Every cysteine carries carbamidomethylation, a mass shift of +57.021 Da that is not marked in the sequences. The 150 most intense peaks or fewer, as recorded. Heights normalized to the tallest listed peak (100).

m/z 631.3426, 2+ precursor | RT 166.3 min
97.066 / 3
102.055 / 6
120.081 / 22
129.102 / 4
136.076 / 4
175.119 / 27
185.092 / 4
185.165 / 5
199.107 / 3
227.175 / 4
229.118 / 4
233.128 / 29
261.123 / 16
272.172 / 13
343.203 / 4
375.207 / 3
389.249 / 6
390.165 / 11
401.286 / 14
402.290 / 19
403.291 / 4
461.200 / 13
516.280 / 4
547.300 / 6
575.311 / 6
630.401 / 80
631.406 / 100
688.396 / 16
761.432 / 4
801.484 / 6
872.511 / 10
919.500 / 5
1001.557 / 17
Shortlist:
* (+26.02)-SFEALLADLTR (0.80)
Fragment annotation: 175.119 y1+; 389.249 y3+; 575.311 y5+; 688.396 y6+; 801.484 y7+; 872.511 y8+; 1001.557 y9+; 261.123 b2+; 390.165 b3+; 461.200 b4+; 233.128 a2+; 227.175 int LL; 229.118 int DL; 102.055 E immonium; 120.081 F immonium

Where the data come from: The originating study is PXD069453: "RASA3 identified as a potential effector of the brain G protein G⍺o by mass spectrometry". The sample analysed here came from Mus musculus. Sample details: material: whole brain lysate immunoprecipitate; treatment: anti-Gαo IP, GDP; dose: 100 µM nucleotide; extract: gel plug in-gel tryptic digest. Protease: trypsin. For these measurements the instrument was Q Exactive Plus.